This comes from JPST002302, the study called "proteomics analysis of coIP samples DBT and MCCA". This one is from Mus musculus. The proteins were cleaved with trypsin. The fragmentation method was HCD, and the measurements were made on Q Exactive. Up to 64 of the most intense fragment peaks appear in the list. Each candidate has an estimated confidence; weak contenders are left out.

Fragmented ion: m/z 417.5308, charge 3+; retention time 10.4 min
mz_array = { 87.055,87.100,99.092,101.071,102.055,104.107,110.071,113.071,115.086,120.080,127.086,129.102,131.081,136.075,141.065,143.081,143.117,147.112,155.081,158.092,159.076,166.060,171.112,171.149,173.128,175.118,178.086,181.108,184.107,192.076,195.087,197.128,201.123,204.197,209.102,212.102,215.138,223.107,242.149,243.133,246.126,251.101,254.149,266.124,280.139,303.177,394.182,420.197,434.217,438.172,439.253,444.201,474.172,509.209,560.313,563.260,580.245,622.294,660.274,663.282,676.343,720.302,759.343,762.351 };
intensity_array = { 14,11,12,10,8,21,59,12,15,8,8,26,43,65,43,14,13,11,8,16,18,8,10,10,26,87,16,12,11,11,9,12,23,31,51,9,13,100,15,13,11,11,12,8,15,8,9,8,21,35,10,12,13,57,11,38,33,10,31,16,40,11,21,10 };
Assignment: SYAAVVTN(deam)C(cam)HK, probability 45%
Observed mass: 1249.571 Da
Peak assignments:
- y1, 147.112
- y3, 444.201
- y5, 660.274
- y6, 759.343
- b2, 251.101
- y1-H2O, 129.102
- a2, 223.107
- AAV internal, 242.149
- imm H, 110.071
- imm Y, 136.075